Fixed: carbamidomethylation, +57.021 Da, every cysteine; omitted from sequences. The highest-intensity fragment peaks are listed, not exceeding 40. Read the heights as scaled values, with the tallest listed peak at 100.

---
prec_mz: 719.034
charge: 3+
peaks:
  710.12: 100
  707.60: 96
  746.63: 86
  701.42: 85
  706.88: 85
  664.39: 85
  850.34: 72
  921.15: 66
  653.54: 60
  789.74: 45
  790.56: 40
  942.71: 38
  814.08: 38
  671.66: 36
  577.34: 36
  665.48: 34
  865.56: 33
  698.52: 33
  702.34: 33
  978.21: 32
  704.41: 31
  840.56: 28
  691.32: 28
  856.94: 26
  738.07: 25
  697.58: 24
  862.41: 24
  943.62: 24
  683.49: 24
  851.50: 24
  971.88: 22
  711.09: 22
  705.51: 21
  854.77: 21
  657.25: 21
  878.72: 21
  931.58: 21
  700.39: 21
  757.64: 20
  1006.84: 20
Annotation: 577.34 [y5+], 664.39 [y6+ +S], 850.34 [y7+ +W], 921.15 [y15++], 862.41 [b8+], 653.54 [b11++ +WEQ], 746.63 [b12++ +W], 789.74 [b13++ +S], 840.56 [b14++ +T], 931.58 [b16-H2O++], 665.48 [y6+ M+1], 851.50 [y7+ M+1]
Hits:
1. SNLPLHSLWEQWSTSLTR [0.90]
Calculated mass: 2154.0858 Da
Backbone bonds with an ion: 6 of 17
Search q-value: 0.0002
Measured neutral mass: 2154.080 Da
Residues whose order the peaks leave open: S1-L3, P4-L8, W9-Q11, S15-R18

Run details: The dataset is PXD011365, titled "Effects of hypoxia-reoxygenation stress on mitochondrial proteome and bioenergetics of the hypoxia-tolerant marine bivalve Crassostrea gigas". The sample was taken from Magallana gigas. Recorded for this sample: material: gill mitochondria; extract: phosphoprotein-enriched mitochondrial proteins. Proteolysis was carried out with trypsin. The fragment scans are low resolution (about ±0.5 m/z).